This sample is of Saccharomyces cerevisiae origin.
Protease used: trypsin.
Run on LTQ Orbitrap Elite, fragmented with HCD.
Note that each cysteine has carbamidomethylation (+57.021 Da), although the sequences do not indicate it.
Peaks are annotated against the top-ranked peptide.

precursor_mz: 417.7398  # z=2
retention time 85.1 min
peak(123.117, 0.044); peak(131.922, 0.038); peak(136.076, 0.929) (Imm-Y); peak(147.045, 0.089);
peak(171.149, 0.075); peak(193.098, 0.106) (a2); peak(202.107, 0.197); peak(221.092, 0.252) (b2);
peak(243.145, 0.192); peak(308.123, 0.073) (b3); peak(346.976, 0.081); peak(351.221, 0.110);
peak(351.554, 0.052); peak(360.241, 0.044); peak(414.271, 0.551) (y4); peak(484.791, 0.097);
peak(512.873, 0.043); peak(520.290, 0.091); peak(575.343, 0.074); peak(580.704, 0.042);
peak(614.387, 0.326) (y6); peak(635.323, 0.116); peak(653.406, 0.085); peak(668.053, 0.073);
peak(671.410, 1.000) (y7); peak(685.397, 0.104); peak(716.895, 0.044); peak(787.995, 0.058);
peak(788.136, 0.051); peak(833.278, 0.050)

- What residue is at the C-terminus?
  That is lysine (K).

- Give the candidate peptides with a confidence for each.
  YGSIPGLK
Certainty: 98%